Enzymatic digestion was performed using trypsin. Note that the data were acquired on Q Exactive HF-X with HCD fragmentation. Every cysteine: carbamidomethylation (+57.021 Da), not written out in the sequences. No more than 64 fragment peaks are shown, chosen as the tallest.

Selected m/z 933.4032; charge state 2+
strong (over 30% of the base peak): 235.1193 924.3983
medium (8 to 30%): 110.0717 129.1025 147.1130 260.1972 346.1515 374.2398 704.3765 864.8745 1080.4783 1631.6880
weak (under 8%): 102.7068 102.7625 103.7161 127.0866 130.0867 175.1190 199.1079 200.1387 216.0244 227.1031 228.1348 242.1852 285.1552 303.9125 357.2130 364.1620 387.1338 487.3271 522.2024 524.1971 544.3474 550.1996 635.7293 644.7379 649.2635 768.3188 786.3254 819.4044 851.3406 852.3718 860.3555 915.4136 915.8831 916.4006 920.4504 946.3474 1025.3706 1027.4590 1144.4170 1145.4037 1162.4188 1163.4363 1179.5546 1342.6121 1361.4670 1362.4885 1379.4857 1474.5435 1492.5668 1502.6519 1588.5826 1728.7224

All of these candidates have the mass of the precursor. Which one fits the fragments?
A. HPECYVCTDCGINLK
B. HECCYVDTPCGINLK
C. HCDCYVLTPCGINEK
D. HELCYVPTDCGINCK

Chosen: A (HPECYVCTDCGINLK). Matched b and y fragment ions: 24 for A, 12 for B, 4 for C and 4 for D.

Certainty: 99%
Peak assignments:
y1+ 147.1130
y2+ 260.1972
y3+ 374.2398
y4+ 487.3271
y5+ 544.3474
y6+ 704.3765
y7+ 819.4044
y8+ 920.4504
y9+ 1080.4783
y10+ 1179.5546
y11+ 1342.6121
y12+ 1502.6519
y13+ 1631.6880
y14+ 1728.7224
y14++ 864.8745
b2+ 235.1193
b3+ 364.1620
b4+ 524.1971
b6+ 786.3254
b7+ 946.3474
b9+ 1162.4188
b11+ 1379.4857
b12+ 1492.5668
b14++ 860.3555
y1-H2O+ 129.1025
y1-NH3+ 130.0867
y2-H2O+ 242.1852
y3-NH3+ 357.2130
b3-H2O+ 346.1515
b6-H2O+ 768.3188
b9-H2O+ 1144.4170
b11-H2O+ 1361.4670
b12-H2O+ 1474.5435
b13-H2O+ 1588.5826
b14-H2O++ 851.3406
precursor-H2O++ 924.3983
PE-CO internal 199.1079
IN-CO internal 200.1387
PE internal 227.1031
IN internal 228.1348
GIN internal 285.1552
PEC internal 387.1338
PECY internal 550.1996
PECYV internal 649.2635
Imm-H 110.0717